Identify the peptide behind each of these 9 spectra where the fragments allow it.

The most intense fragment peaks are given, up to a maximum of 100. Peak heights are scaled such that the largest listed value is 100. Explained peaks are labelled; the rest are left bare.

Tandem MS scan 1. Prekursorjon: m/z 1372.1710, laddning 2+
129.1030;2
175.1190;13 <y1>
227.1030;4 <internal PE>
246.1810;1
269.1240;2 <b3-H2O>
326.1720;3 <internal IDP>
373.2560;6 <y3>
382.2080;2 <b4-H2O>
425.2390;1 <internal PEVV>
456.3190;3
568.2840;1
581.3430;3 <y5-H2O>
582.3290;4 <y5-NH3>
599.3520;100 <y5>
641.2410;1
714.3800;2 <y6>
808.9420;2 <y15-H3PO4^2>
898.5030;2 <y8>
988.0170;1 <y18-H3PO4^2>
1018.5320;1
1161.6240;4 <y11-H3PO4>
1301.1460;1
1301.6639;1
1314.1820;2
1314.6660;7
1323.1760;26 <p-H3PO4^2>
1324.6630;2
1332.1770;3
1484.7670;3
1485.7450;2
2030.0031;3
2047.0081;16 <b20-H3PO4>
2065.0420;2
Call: NATLAAEQTEGLERPPS(+79.97)AIDPEVVR
Match probability: 0.90

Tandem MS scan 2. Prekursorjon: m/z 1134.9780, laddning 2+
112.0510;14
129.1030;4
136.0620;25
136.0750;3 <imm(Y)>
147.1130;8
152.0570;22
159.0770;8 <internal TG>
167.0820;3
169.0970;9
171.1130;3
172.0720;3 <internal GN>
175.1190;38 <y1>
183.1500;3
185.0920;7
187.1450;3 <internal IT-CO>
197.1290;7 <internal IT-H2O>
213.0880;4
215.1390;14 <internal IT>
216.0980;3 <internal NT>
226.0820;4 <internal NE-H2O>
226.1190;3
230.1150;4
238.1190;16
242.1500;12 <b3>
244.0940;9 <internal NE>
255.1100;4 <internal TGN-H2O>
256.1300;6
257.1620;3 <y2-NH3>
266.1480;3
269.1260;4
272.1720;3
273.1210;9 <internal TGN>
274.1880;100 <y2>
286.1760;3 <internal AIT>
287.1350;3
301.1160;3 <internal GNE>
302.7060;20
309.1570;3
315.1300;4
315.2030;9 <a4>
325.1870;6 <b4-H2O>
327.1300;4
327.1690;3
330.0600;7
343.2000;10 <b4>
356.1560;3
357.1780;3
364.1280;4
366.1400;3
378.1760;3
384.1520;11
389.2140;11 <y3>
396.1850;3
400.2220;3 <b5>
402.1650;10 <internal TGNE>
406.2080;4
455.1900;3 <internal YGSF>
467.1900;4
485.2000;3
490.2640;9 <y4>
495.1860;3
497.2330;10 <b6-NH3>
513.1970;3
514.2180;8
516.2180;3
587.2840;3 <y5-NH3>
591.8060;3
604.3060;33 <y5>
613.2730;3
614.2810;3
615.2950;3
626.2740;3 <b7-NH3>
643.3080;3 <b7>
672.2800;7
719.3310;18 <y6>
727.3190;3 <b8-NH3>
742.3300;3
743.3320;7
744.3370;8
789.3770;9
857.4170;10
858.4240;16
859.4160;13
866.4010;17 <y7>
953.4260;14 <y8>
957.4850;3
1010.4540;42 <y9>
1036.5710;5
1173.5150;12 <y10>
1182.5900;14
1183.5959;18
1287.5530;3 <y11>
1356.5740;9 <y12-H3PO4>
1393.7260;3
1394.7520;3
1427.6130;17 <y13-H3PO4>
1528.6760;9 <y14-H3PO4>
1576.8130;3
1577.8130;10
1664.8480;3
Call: GAITGNETAS(+79.97)NYGSFDNTDVR
Match probability: 0.98

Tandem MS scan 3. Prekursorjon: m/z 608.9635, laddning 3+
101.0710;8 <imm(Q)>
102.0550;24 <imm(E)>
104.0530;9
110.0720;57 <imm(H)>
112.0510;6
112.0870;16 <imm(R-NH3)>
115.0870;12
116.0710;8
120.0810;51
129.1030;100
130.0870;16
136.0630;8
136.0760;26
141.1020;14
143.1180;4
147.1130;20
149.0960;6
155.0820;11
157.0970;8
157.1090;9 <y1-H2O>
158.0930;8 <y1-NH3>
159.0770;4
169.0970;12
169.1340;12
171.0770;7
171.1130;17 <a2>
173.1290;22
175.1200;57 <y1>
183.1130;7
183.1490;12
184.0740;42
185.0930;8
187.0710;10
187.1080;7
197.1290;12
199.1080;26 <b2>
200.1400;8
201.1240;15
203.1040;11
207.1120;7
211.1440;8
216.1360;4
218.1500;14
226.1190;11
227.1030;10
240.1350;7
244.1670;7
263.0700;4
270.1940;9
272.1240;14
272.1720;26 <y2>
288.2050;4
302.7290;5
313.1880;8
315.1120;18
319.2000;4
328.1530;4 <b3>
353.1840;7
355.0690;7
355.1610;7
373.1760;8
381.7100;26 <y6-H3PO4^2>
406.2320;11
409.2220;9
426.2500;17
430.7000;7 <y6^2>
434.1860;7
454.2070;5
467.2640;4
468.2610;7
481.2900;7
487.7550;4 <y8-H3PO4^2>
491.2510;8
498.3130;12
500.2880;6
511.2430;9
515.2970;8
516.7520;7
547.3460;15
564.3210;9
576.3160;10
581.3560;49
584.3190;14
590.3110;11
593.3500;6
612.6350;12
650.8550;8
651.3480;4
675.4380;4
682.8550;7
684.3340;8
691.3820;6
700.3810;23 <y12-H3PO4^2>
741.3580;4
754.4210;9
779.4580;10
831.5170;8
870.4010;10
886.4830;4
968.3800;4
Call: TPEPSKLPDHRQS(+79.97)PR
Match probability: 0.85
Not ruled out: something unlisted 0.15

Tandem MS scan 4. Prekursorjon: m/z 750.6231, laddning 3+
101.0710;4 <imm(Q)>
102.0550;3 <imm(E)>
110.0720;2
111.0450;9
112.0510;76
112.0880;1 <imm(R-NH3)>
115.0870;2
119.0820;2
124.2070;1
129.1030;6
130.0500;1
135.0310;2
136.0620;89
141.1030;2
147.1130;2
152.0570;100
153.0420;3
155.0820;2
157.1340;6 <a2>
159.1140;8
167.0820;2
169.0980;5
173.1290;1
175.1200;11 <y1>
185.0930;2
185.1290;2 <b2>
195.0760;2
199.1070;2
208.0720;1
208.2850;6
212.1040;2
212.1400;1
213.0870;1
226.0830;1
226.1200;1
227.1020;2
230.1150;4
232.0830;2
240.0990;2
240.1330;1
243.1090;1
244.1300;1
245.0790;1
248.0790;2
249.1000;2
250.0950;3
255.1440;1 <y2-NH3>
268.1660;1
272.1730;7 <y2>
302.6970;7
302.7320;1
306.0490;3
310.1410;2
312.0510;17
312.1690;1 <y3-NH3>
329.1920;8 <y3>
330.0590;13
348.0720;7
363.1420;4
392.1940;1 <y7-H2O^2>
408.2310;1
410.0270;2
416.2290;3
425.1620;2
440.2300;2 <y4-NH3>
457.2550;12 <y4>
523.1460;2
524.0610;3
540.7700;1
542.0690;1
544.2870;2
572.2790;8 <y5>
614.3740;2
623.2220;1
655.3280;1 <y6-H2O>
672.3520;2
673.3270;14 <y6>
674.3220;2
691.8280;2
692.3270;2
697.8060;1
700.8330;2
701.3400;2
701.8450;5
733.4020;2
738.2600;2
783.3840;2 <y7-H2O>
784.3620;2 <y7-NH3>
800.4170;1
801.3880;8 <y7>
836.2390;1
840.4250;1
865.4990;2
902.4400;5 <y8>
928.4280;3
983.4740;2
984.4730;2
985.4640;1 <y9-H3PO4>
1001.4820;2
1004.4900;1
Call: LAPETDS(+79.97)EDET(+79.97)TQTDQGPR
Match probability: 0.45
Not ruled out: LAPET(+79.97)DSEDET(+79.97)TQTDQGPR 0.30; LAPET(+79.97)DS(+79.97)EDETTQTDQGPR 0.20

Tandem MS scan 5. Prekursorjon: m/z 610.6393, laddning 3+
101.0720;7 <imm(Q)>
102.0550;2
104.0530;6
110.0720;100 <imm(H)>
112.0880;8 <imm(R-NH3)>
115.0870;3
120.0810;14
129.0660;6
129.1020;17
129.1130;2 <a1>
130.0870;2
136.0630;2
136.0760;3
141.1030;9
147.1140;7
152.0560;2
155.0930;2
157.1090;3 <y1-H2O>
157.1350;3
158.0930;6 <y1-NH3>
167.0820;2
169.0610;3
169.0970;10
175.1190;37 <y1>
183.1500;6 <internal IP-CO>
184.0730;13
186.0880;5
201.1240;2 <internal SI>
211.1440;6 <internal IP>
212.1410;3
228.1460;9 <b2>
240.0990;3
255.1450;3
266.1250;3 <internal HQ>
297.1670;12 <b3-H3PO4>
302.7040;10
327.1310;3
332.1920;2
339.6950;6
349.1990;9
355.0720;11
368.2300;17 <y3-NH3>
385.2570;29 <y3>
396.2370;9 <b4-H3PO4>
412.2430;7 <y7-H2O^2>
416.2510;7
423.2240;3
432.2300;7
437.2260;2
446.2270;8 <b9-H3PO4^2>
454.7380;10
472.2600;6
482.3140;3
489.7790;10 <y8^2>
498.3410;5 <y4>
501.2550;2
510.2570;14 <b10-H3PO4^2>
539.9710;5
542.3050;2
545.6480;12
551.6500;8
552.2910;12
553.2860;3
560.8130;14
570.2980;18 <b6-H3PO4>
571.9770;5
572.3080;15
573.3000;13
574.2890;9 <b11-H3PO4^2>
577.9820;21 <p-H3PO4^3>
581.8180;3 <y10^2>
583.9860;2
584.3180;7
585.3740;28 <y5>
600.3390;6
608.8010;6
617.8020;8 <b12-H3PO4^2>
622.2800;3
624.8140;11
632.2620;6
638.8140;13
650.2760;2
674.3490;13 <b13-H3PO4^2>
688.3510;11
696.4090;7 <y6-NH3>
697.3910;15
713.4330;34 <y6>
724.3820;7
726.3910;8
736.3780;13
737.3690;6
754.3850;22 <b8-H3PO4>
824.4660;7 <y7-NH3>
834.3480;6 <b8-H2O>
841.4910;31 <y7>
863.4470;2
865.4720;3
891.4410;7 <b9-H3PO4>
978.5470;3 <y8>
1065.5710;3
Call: RAS(+79.97)VSSPSHQQSIPLR
Match probability: 0.85
Not ruled out: RASVSS(+79.97)PSHQQSIPLR 0.10

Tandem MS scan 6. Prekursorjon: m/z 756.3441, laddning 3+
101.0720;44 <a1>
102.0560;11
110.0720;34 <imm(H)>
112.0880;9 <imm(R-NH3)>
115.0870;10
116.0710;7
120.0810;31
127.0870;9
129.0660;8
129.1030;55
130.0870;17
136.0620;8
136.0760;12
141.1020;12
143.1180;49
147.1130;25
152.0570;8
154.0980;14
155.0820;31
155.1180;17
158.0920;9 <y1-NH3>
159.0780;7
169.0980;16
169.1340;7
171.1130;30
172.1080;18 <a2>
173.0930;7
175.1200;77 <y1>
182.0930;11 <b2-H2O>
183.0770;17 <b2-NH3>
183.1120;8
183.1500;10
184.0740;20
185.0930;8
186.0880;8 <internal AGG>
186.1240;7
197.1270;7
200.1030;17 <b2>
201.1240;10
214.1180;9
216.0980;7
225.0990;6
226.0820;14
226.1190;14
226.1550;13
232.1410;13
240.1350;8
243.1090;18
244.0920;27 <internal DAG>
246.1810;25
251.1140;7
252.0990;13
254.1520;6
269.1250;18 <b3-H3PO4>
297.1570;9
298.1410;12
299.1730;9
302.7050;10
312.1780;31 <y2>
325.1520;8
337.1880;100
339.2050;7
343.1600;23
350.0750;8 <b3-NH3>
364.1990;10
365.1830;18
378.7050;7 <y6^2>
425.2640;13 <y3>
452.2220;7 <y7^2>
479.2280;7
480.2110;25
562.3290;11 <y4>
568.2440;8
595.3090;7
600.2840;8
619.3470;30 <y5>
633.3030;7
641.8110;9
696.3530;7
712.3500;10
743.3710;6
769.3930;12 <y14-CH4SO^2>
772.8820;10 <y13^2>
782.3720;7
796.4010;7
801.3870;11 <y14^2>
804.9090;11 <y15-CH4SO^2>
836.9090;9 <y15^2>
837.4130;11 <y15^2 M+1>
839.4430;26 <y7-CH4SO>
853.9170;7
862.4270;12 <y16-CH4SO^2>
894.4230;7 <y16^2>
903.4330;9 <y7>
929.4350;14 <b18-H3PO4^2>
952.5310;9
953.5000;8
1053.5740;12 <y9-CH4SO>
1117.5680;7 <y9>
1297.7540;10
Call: QAS(+79.97)LDAGGNQQTIM(+15.99)HGHIHR
Match probability: 0.99

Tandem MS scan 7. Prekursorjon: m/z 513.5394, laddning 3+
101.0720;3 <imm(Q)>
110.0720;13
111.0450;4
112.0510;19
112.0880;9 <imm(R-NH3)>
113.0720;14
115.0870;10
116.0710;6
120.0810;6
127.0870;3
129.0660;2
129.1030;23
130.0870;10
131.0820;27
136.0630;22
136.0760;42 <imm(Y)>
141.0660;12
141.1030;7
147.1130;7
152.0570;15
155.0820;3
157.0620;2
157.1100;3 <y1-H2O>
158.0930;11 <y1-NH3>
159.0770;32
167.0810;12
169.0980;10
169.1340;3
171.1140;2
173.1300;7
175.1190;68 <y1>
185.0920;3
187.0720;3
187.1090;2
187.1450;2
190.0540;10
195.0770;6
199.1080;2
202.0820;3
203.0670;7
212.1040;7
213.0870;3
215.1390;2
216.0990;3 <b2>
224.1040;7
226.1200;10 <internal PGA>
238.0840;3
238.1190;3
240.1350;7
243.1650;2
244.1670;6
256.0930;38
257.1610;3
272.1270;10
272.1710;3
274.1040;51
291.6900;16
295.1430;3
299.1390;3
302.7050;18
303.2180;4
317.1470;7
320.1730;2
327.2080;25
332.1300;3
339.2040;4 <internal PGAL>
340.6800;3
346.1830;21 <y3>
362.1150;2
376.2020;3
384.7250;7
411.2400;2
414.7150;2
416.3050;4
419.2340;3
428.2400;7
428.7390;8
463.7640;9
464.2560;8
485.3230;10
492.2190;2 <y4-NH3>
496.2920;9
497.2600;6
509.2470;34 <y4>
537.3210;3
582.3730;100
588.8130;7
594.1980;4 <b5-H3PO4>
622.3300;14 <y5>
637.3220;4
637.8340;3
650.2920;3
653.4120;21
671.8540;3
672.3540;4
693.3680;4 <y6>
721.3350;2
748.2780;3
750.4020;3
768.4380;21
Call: SQT(+79.97)QS(+79.97)PGALYGNR
Match probability: 0.65
Not ruled out: S(+79.97)QTQS(+79.97)PGALYGNR 0.30

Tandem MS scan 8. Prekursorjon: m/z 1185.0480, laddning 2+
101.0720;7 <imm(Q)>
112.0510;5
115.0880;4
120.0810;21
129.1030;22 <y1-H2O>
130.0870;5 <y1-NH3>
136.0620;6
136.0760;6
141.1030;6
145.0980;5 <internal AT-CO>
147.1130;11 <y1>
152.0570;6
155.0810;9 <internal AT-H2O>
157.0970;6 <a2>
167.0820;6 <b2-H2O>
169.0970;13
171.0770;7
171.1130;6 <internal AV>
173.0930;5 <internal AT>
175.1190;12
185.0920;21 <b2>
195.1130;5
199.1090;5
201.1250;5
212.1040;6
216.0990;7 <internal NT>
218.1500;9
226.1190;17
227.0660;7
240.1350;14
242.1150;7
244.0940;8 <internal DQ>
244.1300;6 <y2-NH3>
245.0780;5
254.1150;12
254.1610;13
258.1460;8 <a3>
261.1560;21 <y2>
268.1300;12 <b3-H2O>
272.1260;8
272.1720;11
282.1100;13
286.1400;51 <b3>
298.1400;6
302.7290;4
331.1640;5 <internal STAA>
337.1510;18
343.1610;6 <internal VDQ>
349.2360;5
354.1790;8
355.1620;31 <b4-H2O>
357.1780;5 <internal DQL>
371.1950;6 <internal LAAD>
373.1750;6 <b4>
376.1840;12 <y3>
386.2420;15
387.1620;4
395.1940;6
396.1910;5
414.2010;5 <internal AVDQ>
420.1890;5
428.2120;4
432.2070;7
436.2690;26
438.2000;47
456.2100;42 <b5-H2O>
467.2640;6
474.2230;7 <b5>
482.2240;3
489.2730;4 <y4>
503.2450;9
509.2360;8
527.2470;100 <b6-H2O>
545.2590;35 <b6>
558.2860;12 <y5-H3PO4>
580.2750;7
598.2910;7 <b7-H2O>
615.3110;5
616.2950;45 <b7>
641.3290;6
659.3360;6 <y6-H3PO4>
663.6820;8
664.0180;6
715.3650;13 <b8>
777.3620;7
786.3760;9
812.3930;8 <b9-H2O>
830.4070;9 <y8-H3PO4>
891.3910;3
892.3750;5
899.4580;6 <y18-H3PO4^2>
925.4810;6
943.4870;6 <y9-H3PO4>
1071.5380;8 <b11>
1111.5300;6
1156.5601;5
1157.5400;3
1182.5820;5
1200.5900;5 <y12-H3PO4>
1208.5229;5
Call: (+42.01)-AATSTAAVDQLAADLGNTS(+79.97)LDNK
Match probability: 0.85
Not ruled out: (+42.01)-AATSTAAVDQLAADLGNT(+79.97)SLDNK 0.15

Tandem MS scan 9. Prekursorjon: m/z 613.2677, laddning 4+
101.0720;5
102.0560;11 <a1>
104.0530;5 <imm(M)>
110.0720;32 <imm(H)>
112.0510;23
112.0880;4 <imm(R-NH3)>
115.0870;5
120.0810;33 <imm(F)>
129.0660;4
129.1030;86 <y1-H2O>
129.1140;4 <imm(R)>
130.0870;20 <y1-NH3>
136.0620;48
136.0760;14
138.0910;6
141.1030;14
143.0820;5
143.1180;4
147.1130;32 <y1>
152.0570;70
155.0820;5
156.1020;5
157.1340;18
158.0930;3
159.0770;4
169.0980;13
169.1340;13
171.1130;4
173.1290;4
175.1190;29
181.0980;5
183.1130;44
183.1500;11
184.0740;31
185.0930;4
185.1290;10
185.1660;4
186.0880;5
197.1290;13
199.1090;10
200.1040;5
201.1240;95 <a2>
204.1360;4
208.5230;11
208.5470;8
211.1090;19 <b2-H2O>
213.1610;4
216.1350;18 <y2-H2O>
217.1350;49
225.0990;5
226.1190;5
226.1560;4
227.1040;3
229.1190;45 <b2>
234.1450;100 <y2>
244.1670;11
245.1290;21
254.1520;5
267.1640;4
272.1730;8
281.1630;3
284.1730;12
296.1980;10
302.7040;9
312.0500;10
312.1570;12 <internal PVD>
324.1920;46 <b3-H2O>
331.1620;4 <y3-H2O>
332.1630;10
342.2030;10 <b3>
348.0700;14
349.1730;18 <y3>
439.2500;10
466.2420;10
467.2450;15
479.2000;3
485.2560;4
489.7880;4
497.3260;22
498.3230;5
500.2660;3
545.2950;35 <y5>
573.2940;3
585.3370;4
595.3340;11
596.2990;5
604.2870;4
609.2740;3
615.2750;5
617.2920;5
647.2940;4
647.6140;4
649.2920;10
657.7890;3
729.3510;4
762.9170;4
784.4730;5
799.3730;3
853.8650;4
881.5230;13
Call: EVLAPFS(+79.97)M(+15.99)SHTNGRTT(+79.97)PVDSK
Match probability: 0.20
Not ruled out: EVLAPFSM(+15.99)S(+79.97)HTNGRTT(+79.97)PVDSK 0.15; EVLAPFS(+79.97)M(+15.99)S(+79.97)HTNGRTTPVDSK 0.10; EVLAPFS(+79.97)M(+15.99)SHT(+79.97)NGRTTPVDSK 0.10; something unlisted 0.45

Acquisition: The sample under study is from Neurospora crassa. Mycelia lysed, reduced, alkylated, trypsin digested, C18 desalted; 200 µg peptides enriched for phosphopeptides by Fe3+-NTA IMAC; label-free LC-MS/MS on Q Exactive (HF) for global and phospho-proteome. Protease used: trypsin.